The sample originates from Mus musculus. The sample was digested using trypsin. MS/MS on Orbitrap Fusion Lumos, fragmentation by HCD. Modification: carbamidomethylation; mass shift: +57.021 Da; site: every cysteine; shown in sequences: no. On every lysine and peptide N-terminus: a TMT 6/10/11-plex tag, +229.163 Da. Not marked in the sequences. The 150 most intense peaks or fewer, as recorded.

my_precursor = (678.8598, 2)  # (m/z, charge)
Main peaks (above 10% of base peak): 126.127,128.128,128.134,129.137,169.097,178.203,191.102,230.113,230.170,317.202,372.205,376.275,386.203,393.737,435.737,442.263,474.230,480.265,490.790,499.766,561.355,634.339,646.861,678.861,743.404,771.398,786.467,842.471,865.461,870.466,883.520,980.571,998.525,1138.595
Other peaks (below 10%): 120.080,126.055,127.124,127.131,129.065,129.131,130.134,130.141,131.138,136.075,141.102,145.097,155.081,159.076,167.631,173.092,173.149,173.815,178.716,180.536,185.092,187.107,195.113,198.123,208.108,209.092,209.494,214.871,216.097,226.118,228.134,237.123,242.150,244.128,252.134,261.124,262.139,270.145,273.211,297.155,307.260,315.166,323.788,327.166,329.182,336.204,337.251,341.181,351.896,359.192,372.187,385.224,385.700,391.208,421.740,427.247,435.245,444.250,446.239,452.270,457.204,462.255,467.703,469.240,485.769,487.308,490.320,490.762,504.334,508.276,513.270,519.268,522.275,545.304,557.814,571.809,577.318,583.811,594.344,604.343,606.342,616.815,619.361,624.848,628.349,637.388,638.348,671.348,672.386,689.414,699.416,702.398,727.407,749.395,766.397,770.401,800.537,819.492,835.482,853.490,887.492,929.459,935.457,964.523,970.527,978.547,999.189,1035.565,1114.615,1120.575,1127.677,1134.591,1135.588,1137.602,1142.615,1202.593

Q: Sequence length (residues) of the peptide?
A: The peptide is 11 residues long.

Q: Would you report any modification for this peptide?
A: No.

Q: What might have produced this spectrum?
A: SYPGHVQPATA (confidence 99%)

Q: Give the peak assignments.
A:
b4+ 634.339
b5++ 386.203
b5+ 771.398
a5+ 743.404
b2+ 480.265
b7++ 499.766
b6++ 435.737
b6+ 870.466
b7+ 998.525
tag reporter 126.127
intact tag 230.170
a6+ 842.471
tag reporter 128.134
y2+ 191.102
tag reporter 129.137
tag reporter 128.128
b1+ 317.202
p++ 678.861
y4+ 359.192
tag reporter 130.141
y4-H2O+ 341.181
y5-H2O+ 469.240
int(PAT) 270.145
tag reporter 127.131
tag reporter 130.134
a2+ 452.270
y2-H2O+ 173.092
tag reporter 131.138
tag reporter 129.131
tag reporter 127.124
int(QPA) 297.155
y3-H2O+ 244.128
immonium Y 136.075
a7+ 970.527
b7-H2O++ 490.762
b2-H2O+ 462.255
a4+ 606.342
int(PGHV) 391.208
int(PAT-H2O) 252.134
int(PGHVQ) 519.268
y3+ 262.139
b3+ 577.318
b9++ 583.811

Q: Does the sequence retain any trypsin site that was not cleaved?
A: No missed cleavages.

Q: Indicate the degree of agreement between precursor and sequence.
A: Calculation gives m/z 678.8591, hence an error of +1.0 ppm.

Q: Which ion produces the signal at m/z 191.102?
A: At m/z 191.102: y2+, corresponding to the last 2 residues (TA), charge 1+.